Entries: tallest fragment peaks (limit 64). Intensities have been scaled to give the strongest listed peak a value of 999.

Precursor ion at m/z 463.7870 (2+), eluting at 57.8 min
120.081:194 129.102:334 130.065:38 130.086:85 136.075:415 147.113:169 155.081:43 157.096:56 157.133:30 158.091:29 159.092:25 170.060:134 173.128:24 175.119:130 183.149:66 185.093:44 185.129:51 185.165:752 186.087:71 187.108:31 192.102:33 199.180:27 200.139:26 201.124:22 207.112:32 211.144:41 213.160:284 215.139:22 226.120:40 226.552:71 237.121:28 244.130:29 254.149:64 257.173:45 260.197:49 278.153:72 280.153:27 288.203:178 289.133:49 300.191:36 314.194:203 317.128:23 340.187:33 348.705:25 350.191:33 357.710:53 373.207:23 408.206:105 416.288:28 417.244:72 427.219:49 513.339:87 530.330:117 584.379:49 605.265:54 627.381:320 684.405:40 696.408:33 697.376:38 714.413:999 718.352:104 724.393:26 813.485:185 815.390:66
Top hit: IVSPLEIR
How sure: 99%
Modified residues: none
Elemental formula: C42H75N11O12
Error: -0.2 ppm
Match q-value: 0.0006
From protein: Adenylosuccinate synthetase (purA, H9UDX1)
Residues: 192-199
Marked peaks:
y6	714.413
a2	185.165
y5	627.381
b2	213.160
y5^2	314.194
y7	813.485
y2	288.203
y1	175.119
y4	530.330
y3	417.244
int. PL-CO	183.149
int. SP-CO	157.096
y6^2	357.710
int. SPLE	427.219
int. SP	185.093
int. PL	211.144
b3	300.191
int. PLE	340.187
y6-H2O	696.408
int. VS	187.108
y1-NH3	158.091
y6-H2O^2	348.705

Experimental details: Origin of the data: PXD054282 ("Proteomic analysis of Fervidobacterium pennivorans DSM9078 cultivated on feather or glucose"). Species of origin: Fervidobacterium pennivorans DSM 9078. The sample: strain: DSM 9078; genome: CP003260. The proteins were cleaved with trypsin. Instrument: Orbitrap Exploris 480.